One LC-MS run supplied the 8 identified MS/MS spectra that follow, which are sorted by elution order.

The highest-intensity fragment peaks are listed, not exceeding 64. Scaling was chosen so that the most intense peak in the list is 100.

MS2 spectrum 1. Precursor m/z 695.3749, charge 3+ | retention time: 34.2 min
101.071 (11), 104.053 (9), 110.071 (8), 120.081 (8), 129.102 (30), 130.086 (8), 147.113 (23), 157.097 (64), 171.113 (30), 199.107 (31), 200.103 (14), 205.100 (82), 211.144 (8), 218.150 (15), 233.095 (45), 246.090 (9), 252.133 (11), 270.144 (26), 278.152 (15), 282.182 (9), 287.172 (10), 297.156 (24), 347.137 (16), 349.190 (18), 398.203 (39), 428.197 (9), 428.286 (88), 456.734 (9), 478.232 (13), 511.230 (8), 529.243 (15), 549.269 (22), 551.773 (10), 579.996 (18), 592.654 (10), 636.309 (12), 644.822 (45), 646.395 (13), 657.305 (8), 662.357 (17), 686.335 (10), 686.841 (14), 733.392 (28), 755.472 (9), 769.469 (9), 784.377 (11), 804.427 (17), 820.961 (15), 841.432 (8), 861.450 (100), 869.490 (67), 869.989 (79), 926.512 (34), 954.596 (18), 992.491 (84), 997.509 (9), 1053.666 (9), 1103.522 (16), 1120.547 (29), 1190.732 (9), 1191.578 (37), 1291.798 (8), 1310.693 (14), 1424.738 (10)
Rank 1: TMNPCFVTHVAKDLVPLAK
Estimated probability: 99%
Runners-up: none found
PTMs: none
Elemental formula: C94H154N24O25S2
Order not shown by the fragments: T1-M2, F6-V7, A11-K12, D13-V15, P16-L17
Marked peaks:
101.071 11 unknown
104.053 9 imm M
110.071 8 imm H
120.081 8 imm F
129.102 30 y1-H2O
130.086 8 y1-NH3
147.113 23 y1
157.097 64 unknown
171.113 30 unknown
199.107 31 unknown
200.103 14 unknown
205.100 82 a2
211.144 8 unknown
218.150 15 y2
233.095 45 b2
246.090 9 unknown
252.133 11 unknown
270.144 26 unknown
278.152 15 unknown
282.182 9 int. PLA
287.172 10 unknown
297.156 24 unknown
347.137 16 b3
349.190 18 unknown
398.203 39 unknown
428.197 9 unknown
428.286 88 y4
456.734 9 unknown
478.232 13 unknown
511.230 8 unknown
529.243 15 unknown
549.269 22 unknown
551.773 10 unknown
579.996 18 y16^3
592.654 10 unknown
636.309 12 unknown
644.822 45 unknown
646.395 13 y12^2
657.305 8 unknown
662.357 17 unknown
686.335 10 unknown
686.841 14 unknown
733.392 28 unknown
755.472 9 y7
769.469 9 y14^2
784.377 11 unknown
804.427 17 unknown
820.961 15 y15^2
841.432 8 unknown
861.450 100 unknown
869.490 67 y16^2
869.989 79 y16^2 M+1
926.512 34 y17^2
954.596 18 y9
992.491 84 unknown
997.509 9 unknown
1053.666 9 y10
1103.522 16 unknown
1120.547 29 unknown
1190.732 9 y11
1191.578 37 unknown
1291.798 8 y12
1310.693 14 unknown
1424.738 10 unknown
Another precursor seems to contribute: TPAQMGAALAEAMK [z=2] - 199.107 b2, 270.144 b3, 278.152 y2, 349.190 y3, 398.203 b4, 478.232 y4, 529.243 b5, 549.269 y5, 657.305 b7, 662.357 y6, 733.392 y7, 804.427 y8, 861.450 y9, 992.491 y10, 1120.547 y11

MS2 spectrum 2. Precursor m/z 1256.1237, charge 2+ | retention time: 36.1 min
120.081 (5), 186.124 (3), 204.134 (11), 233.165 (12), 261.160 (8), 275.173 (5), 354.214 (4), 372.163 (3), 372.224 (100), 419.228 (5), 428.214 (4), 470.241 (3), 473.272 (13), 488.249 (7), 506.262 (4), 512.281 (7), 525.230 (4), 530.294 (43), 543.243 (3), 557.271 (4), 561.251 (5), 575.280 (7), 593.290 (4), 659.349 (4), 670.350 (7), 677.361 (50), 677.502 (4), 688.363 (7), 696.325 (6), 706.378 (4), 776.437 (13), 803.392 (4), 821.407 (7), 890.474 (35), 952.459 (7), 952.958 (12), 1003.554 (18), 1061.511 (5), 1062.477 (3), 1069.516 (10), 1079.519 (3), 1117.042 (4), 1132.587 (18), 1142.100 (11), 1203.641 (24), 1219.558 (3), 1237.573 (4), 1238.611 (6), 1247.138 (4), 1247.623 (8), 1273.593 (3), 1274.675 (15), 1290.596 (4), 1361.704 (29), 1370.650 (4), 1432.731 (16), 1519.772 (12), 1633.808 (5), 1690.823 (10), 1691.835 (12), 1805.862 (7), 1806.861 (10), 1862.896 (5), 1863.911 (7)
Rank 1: FIGTSSLDGNSASAAEINVFGTPAGK
Estimated probability: 99%
Runners-up: none found
PTMs: none
Elemental formula: C109H171N29O39
Order not shown by the fragments: F1-I2, G3-T4, G25-K26
Marked peaks:
120.081 5 imm F
186.124 3 y2-H2O
204.134 11 y2
233.165 12 a2
261.160 8 b2
275.173 5 y3
354.214 4 y4-H2O
372.163 3 unknown
372.224 100 y4
419.228 5 b4
428.214 4 int. AEIN
470.241 3 unknown
473.272 13 y5
488.249 7 b5-H2O
506.262 4 b5
512.281 7 y6-H2O
525.230 4 unknown
530.294 43 y6
543.243 3 unknown
557.271 4 unknown
561.251 5 unknown
575.280 7 b6-H2O
593.290 4 b6
659.349 4 y7-H2O
670.350 7 unknown
677.361 50 y7
677.502 4 unknown
688.363 7 b7-H2O
696.325 6 unknown
706.378 4 b7
776.437 13 y8
803.392 4 b8-H2O
821.407 7 b8
890.474 35 y9
952.459 7 unknown
952.958 12 unknown
1003.554 18 y10
1061.511 5 unknown
1062.477 3 b11-NH3
1069.516 10 unknown
1079.519 3 b11
1117.042 4 y24-H2O^2
1132.587 18 y11
1142.100 11 unknown
1203.641 24 y12
1219.558 3 b13-H2O
1237.573 4 b13
1238.611 6 unknown
1247.138 4 unknown
1247.623 8 prec-NH3^2
1273.593 3 unknown
1274.675 15 y13
1290.596 4 b14-H2O
1361.704 29 y14
1370.650 4 unknown
1432.731 16 y15
1519.772 12 y16
1633.808 5 y17
1690.823 10 y18
1691.835 12 y18 M+1
1805.862 7 y19
1806.861 10 y19 M+1
1862.896 5 unknown
1863.911 7 unknown

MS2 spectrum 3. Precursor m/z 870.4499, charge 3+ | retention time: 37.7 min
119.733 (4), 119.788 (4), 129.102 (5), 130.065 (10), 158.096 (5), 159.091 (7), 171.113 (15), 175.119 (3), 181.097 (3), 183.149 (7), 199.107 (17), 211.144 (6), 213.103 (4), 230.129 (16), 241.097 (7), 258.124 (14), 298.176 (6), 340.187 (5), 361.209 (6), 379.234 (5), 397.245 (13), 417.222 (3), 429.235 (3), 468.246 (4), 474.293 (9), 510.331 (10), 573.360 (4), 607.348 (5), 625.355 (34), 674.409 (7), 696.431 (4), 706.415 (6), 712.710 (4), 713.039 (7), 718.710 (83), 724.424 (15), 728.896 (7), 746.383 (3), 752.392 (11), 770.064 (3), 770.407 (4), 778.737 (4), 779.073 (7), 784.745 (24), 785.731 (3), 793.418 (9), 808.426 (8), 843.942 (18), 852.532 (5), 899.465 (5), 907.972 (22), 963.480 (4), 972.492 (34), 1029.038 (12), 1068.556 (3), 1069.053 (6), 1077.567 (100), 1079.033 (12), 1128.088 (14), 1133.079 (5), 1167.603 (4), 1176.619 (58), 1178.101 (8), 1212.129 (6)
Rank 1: WAPTPLEQTESLEQLRALENGAR
Estimated probability: 99%
Runners-up: none found
PTMs: none
Elemental formula: C113H181N33O38
Order not shown by the fragments: S11-E19, N20-A22
Marked peaks:
119.733 4 unknown
119.788 4 unknown
129.102 5 unknown
130.065 10 unknown
158.096 5 unknown
159.091 7 imm W
171.113 15 int. PT-CO
175.119 3 y1
181.097 3 int. PT-H2O
183.149 7 int. PL-CO
199.107 17 int. PT
211.144 6 int. PL
213.103 4 unknown
230.129 16 a2
241.097 7 unknown
258.124 14 b2
298.176 6 unknown
340.187 5 int. PLE
361.209 6 unknown
379.234 5 unknown
397.245 13 unknown
417.222 3 y4
429.235 3 unknown
468.246 4 int. PLEQ
474.293 9 unknown
510.331 10 unknown
573.360 4 unknown
607.348 5 unknown
625.355 34 unknown
674.409 7 unknown
696.431 4 unknown
706.415 6 unknown
712.710 4 unknown
713.039 7 unknown
718.710 83 unknown
724.424 15 unknown
728.896 7 y13^2
746.383 3 unknown
752.392 11 y20^3
770.064 3 unknown
770.407 4 unknown
778.737 4 unknown
779.073 7 unknown
784.745 24 y21^3
785.731 3 unknown
793.418 9 y14^2
808.426 8 y22^3
843.942 18 y15^2
852.532 5 unknown
899.465 5 y16-NH3^2
907.972 22 y16^2
963.480 4 y17-H2O^2
972.492 34 y17^2
1029.038 12 y18^2
1068.556 3 y19-H2O^2
1069.053 6 y19-NH3^2
1077.567 100 y19^2
1079.033 12 unknown
1128.088 14 y20^2
1133.079 5 unknown
1167.603 4 y21-H2O^2
1176.619 58 y21^2
1178.101 8 unknown
1212.129 6 y22^2

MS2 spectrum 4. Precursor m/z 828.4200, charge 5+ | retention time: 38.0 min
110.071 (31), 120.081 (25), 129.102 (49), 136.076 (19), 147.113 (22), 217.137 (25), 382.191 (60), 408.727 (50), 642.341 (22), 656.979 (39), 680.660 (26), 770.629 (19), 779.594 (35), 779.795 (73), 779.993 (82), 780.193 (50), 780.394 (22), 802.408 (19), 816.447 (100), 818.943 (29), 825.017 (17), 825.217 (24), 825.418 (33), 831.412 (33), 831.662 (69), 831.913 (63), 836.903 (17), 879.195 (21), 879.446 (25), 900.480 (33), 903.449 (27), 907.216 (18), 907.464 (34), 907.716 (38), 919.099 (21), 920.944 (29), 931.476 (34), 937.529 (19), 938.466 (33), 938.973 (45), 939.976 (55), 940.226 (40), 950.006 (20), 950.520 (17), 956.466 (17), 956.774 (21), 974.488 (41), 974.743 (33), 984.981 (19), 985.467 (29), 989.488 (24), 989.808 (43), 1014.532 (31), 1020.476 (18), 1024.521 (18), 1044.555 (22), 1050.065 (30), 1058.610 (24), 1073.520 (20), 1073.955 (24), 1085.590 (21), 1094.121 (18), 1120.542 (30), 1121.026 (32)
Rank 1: MLHMLASHYVSRDMPAQAAEVYHDLVKLDPTDSVAVK
Estimated probability: 90%
Runners-up: none found
PTMs: none
Elemental formula: C182H289N49O55S3
Order not shown by the fragments: M1-L2, M4-M14, P15-A16, H23-L25, P30-V36
Marked peaks:
110.071 31 imm H
120.081 25 unknown
129.102 49 y1-H2O
136.076 19 imm Y
147.113 22 y1
217.137 25 a2
382.191 60 b3
408.727 50 y8^2
642.341 22 unknown
656.979 39 b17^3
680.660 26 b18^3
770.629 19 unknown
779.594 35 y35^5
779.795 73 y35^5 M+1
779.993 82 y35^5 M+2
780.193 50 y35^5 M+3
780.394 22 unknown
802.408 19 unknown
816.447 100 y8
818.943 29 y15^2
825.017 17 prec-NH3^5
825.217 24 prec-NH3^5 M+1
825.418 33 prec-NH3^5 M+2
831.412 33 unknown
831.662 69 unknown
831.913 63 unknown
836.903 17 b14^2
879.195 21 unknown
879.446 25 unknown
900.480 33 y16^2
903.449 27 b8-H2O
907.216 18 unknown
907.464 34 unknown
907.716 38 unknown
919.099 21 unknown
920.944 29 b16^2
931.476 34 y9
937.529 19 unknown
938.466 33 unknown
938.973 45 unknown
939.976 55 unknown
940.226 40 unknown
950.006 20 y17^2
950.520 17 unknown
956.466 17 b25^3
956.774 21 unknown
974.488 41 unknown
974.743 33 unknown
984.981 19 b17^2
985.467 29 unknown
989.488 24 b26^3
989.808 43 unknown
1014.532 31 y18^2
1020.476 18 b18^2
1024.521 18 unknown
1044.555 22 y10
1050.065 30 y19^2
1058.610 24 unknown
1073.520 20 unknown
1073.955 24 unknown
1085.590 21 y20^2
1094.121 18 unknown
1120.542 30 b20^2
1121.026 32 unknown

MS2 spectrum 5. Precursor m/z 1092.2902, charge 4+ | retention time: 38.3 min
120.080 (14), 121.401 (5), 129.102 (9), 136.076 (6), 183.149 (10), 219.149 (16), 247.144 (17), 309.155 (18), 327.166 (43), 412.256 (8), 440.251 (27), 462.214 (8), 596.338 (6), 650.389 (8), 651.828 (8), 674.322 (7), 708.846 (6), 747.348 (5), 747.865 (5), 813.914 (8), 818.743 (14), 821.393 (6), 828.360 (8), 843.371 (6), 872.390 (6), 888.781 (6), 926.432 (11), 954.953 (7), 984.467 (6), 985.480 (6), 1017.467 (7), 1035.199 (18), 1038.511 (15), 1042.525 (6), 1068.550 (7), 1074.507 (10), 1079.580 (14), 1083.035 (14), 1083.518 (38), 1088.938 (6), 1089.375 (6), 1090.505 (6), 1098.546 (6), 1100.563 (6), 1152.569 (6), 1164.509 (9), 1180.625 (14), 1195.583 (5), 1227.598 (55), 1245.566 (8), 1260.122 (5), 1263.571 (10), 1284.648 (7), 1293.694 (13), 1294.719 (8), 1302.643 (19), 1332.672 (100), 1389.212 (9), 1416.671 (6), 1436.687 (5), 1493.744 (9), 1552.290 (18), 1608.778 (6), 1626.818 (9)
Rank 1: FVFSSTCATYGVPTQIPIPETEKQDPINPYGSSKYMLEK
Estimated probability: 90%
Runners-up: none found
PTMs: none
Elemental formula: C198H301N45O62S2
Order not shown by the fragments: F1-V2, F3-A8, T9-G11, P13-Q15, P17-I18, P19-D25, P26-I27, P29-Y30, G31-K39
Marked peaks:
120.080 14 imm F
121.401 5 unknown
129.102 9 y1-H2O
136.076 6 imm Y
183.149 10 unknown
219.149 16 a2
247.144 17 b2
309.155 18 int. PTQ-H2O
327.166 43 int. PTQ
412.256 8 unknown
440.251 27 int. PTQI
462.214 8 unknown
596.338 6 unknown
650.389 8 int. PTQIPI
651.828 8 y11^2
674.322 7 unknown
708.846 6 y12^2
747.348 5 unknown
747.865 5 unknown
813.914 8 y14^2
818.743 14 y21^3
821.393 6 unknown
828.360 8 unknown
843.371 6 b8
872.390 6 unknown
888.781 6 y23^3
926.432 11 unknown
954.953 7 unknown
984.467 6 unknown
985.480 6 unknown
1017.467 7 unknown
1035.199 18 y27^3
1038.511 15 unknown
1042.525 6 y9
1068.550 7 unknown
1074.507 10 unknown
1079.580 14 unknown
1083.035 14 unknown
1083.518 38 unknown
1088.938 6 unknown
1089.375 6 unknown
1090.505 6 unknown
1098.546 6 unknown
1100.563 6 unknown
1152.569 6 unknown
1164.509 9 b11
1180.625 14 unknown
1195.583 5 unknown
1227.598 55 y21^2
1245.566 8 b12-H2O
1260.122 5 unknown
1263.571 10 b12
1284.648 7 unknown
1293.694 13 unknown
1294.719 8 unknown
1302.643 19 y11
1332.672 100 y23^2
1389.212 9 y24^2
1416.671 6 y12
1436.687 5 unknown
1493.744 9 unknown
1552.290 18 y27^2
1608.778 6 unknown
1626.818 9 y14

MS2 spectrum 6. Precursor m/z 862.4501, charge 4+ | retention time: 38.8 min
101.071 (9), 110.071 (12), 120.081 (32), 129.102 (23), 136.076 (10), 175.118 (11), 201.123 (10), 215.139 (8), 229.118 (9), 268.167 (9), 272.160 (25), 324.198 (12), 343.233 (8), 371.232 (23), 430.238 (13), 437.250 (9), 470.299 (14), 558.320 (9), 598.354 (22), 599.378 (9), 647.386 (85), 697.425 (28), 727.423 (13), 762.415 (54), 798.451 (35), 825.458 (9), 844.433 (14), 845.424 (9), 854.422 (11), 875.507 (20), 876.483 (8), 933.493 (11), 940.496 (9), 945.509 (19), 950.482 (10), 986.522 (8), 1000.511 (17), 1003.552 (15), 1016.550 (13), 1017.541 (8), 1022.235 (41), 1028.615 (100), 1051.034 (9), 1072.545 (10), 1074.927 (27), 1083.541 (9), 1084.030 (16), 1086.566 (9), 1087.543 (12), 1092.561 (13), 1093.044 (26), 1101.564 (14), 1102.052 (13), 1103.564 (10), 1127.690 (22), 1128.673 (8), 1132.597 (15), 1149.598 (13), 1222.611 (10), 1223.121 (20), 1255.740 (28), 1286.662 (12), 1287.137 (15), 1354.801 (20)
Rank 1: RALVTEGAFANQNEFTHLTTIEQIDPIYVR
Estimated probability: 90%
Runners-up: none found
PTMs: none
Elemental formula: C154H240N42O48
Order not shown by the fragments: R1-G7, N11-L18, P26-I27, Y28-V29
Marked peaks:
101.071 9 imm Q
110.071 12 imm H
120.081 32 imm F
129.102 23 unknown
136.076 10 imm Y
175.118 11 y1
201.123 10 int. VT
215.139 8 int. LT
229.118 9 int. ID
268.167 9 unknown
272.160 25 unknown
324.198 12 y5^2
343.233 8 unknown
371.232 23 unknown
430.238 13 unknown
437.250 9 y3
470.299 14 unknown
558.320 9 unknown
598.354 22 unknown
599.378 9 unknown
647.386 85 y5
697.425 28 unknown
727.423 13 b7
762.415 54 y6
798.451 35 b8
825.458 9 unknown
844.433 14 unknown
845.424 9 unknown
854.422 11 unknown
875.507 20 y7
876.483 8 unknown
933.493 11 unknown
940.496 9 unknown
945.509 19 b9
950.482 10 unknown
986.522 8 y8-NH3
1000.511 17 b18^2
1003.552 15 y8
1016.550 13 b10
1017.541 8 unknown
1022.235 41 unknown
1028.615 100 unknown
1051.034 9 b19^2
1072.545 10 unknown
1074.927 27 unknown
1083.541 9 unknown
1084.030 16 unknown
1086.566 9 y18-NH3^2
1087.543 12 unknown
1092.561 13 b20-H2O^2
1093.044 26 b20-NH3^2
1101.564 14 b20^2
1102.052 13 unknown
1103.564 10 unknown
1127.690 22 unknown
1128.673 8 unknown
1132.597 15 y9
1149.598 13 b21-NH3^2
1222.611 10 b22^2
1223.121 20 b22^2 M+1
1255.740 28 unknown
1286.662 12 b23^2
1287.137 15 unknown
1354.801 20 unknown

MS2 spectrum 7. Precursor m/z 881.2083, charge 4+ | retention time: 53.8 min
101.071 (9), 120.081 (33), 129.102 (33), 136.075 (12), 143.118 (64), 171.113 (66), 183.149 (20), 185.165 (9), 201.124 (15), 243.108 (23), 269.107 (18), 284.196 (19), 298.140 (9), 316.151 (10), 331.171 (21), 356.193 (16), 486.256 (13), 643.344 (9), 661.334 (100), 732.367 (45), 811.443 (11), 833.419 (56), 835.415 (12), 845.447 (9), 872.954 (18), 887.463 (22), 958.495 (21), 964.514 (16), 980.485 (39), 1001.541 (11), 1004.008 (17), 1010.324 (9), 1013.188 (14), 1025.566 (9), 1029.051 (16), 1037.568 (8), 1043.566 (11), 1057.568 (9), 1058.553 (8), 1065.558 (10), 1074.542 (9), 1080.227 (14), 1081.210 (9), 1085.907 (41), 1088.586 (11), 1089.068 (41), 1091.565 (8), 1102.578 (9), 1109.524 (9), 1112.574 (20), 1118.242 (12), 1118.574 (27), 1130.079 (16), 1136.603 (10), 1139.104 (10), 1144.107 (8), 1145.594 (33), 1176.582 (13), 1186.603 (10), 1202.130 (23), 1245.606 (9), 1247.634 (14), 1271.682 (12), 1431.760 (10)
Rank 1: AVLSDPISDFLTRLKNASLAGNEEFTAPCSNIK
Estimated probability: 90%
Runners-up: none found
PTMs: none
Elemental formula: C154H249N41O51S
Order not shown by the fragments: A1-V2, S4-D5, P6-E23, P28-K33
Marked peaks:
101.071 9 unknown
120.081 33 imm F
129.102 33 y1-H2O
136.075 12 unknown
143.118 64 a2
171.113 66 b2
183.149 20 unknown
185.165 9 unknown
201.124 15 unknown
243.108 23 int. AGN
269.107 18 unknown
284.196 19 b3
298.140 9 int. LSD-H2O
316.151 10 int. LSD
331.171 21 y6^2
356.193 16 int. LAGN
486.256 13 b5
643.344 9 unknown
661.334 100 y6
732.367 45 y7
811.443 11 unknown
833.419 56 y8
835.415 12 unknown
845.447 9 unknown
872.954 18 unknown
887.463 22 unknown
958.495 21 unknown
964.514 16 unknown
980.485 39 y9
1001.541 11 unknown
1004.008 17 unknown
1010.324 9 unknown
1013.188 14 unknown
1025.566 9 unknown
1029.051 16 unknown
1037.568 8 unknown
1043.566 11 unknown
1057.568 9 unknown
1058.553 8 unknown
1065.558 10 unknown
1074.542 9 unknown
1080.227 14 unknown
1081.210 9 unknown
1085.907 41 unknown
1088.586 11 unknown
1089.068 41 unknown
1091.565 8 unknown
1102.578 9 unknown
1109.524 9 y10
1112.574 20 unknown
1118.242 12 unknown
1118.574 27 unknown
1130.079 16 unknown
1136.603 10 unknown
1139.104 10 unknown
1144.107 8 unknown
1145.594 33 unknown
1176.582 13 unknown
1186.603 10 unknown
1202.130 23 unknown
1245.606 9 unknown
1247.634 14 unknown
1271.682 12 unknown
1431.760 10 unknown

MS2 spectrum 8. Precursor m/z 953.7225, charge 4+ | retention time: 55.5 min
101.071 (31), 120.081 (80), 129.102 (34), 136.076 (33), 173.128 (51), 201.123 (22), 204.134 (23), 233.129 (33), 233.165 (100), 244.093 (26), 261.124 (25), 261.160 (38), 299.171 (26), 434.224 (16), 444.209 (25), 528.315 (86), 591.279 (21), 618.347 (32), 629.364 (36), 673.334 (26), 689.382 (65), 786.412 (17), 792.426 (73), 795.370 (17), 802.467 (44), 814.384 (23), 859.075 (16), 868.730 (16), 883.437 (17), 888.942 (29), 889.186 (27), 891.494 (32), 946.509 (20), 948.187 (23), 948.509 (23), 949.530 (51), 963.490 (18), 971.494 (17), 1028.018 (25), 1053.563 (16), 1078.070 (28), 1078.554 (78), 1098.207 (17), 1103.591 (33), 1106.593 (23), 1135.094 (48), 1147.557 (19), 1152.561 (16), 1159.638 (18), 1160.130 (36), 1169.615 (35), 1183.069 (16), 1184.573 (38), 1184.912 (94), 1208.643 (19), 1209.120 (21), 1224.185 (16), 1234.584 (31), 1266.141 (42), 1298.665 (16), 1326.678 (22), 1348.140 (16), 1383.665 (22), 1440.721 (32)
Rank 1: LFPYANNLLANLCAGSKEHEQEAEGYFLAALESAK
Estimated probability: 90%
Runners-up: none found
PTMs: none
Elemental formula: C171H259N43O54S
Order not shown by the fragments: L1-F2, P3-L9, N11-L12, G15-A23, G25-Y26, A30-L31, E32-K35
Marked peaks:
101.071 31 imm Q
120.081 80 imm F
129.102 34 y1-H2O
136.076 33 imm Y
173.128 51 unknown
201.123 22 y2-NH3
204.134 23 unknown
233.129 33 unknown
233.165 100 a2
244.093 26 unknown
261.124 25 unknown
261.160 38 b2
299.171 26 int. LAN
434.224 16 y4
444.209 25 unknown
528.315 86 unknown
591.279 21 unknown
618.347 32 y6
629.364 36 unknown
673.334 26 int. PYANNL
689.382 65 y7
786.412 17 unknown
792.426 73 unknown
795.370 17 unknown
802.467 44 y8
814.384 23 unknown
859.075 16 unknown
868.730 16 unknown
883.437 17 unknown
888.942 29 unknown
889.186 27 unknown
891.494 32 unknown
946.509 20 unknown
948.187 23 unknown
948.509 23 unknown
949.530 51 y9
963.490 18 unknown
971.494 17 unknown
1028.018 25 unknown
1053.563 16 unknown
1078.070 28 unknown
1078.554 78 unknown
1098.207 17 unknown
1103.591 33 unknown
1106.593 23 unknown
1135.094 48 unknown
1147.557 19 y21^2
1152.561 16 unknown
1159.638 18 unknown
1160.130 36 unknown
1169.615 35 y11
1183.069 16 y22^2
1184.573 38 y33^3
1184.912 94 y33^3 M+1
1208.643 19 unknown
1209.120 21 unknown
1224.185 16 unknown
1234.584 31 y23^2
1266.141 42 unknown
1298.665 16 y12
1326.678 22 unknown
1348.140 16 y25^2
1383.665 22 y26^2
1440.721 32 unknown

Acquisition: The sample was sourced from Akkermansia muciniphila ATCC BAA-835. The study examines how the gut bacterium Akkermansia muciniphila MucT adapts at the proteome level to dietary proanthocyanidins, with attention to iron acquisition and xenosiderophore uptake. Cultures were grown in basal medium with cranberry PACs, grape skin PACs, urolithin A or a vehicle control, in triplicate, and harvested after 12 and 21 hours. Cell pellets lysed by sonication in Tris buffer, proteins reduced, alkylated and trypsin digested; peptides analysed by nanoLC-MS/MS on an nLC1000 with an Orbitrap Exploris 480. Protease: trypsin. The mass spectrometer used was Orbitrap Exploris 480, with HCD as the fragmentation method.